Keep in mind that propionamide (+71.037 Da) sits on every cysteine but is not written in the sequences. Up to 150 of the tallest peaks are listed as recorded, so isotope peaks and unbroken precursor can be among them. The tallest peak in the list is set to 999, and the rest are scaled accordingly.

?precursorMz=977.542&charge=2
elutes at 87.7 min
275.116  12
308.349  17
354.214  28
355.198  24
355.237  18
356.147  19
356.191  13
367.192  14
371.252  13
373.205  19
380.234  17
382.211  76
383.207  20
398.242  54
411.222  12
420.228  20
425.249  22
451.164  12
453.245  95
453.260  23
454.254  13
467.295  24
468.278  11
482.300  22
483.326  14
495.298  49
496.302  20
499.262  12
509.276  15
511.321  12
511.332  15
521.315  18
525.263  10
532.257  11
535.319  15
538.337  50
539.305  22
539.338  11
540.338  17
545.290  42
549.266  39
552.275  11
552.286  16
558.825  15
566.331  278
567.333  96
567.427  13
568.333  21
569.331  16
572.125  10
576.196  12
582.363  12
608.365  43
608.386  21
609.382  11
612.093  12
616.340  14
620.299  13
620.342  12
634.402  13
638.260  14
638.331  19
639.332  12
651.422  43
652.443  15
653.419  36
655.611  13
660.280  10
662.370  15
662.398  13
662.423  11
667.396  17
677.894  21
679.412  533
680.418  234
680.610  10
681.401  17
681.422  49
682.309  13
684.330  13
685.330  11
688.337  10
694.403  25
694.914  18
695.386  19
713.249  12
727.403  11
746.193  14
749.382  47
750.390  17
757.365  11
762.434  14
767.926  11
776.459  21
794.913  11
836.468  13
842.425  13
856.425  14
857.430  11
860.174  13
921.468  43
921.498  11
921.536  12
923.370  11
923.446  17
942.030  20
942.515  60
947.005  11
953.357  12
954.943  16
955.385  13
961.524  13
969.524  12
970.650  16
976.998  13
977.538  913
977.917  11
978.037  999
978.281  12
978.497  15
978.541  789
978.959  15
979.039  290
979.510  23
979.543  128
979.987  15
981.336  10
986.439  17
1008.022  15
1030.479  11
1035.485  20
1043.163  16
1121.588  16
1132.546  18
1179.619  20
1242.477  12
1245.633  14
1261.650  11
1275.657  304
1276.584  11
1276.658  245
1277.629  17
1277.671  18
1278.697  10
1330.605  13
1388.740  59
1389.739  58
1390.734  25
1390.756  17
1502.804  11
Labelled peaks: 420.228 is y3+ +CVK, 549.266 is y4+ +E, 749.382 is y6+ +SL, 921.468 is y8+ +TA, 1121.588 is y10+ +SL, 1275.657 is y12+ +PG, 638.331 is y12++, 1388.740 is y13+ +L, 836.468 is y16++ +GLI, 942.030 is y19++ +PGG, 453.245 is b6+, 566.331 is b7+ +I, 679.412 is b8+ +L, 776.459 is b9+ +P, 552.286 is y10-H2O++, 425.249 is a6+, 977.538 is prec++, 355.198 is int. LPGS, 373.205 is int. SLTA, 567.333 is b7+ M+1, 568.333 is b7+ M+2, 680.418 is b8+ M+1, 681.422 is b8+ M+2, 750.390 is y6+ M+1, 978.037 is prec++ M+1, 978.541 is prec++ M+2, 979.039 is prec++ M+3, 1276.658 is y12+ M+1, 1277.671 is y12+ M+2, 1389.739 is y13+ M+1, 1390.734 is y13+ M+2
Ranking:
1. APGGGLILPGSLTASLECVK (99%)
Formula: C86H148N22O27S
Theoretical neutral mass: 1953.0605 Da
Intensity explained: 71%
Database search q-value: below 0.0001
From protein: APC membrane recruitment protein 2 (AMER2, Q8N7J2)
Organism: Homo sapiens

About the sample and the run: Taxonomy: Homo sapiens. Sample details: material: cerebral cortex; clinical group: chronic traumatic encephalopathy; extract: sarkosyl-insoluble fraction. Digest: trypsin. The mass spectrometer used for acquisition was timsTOF Pro.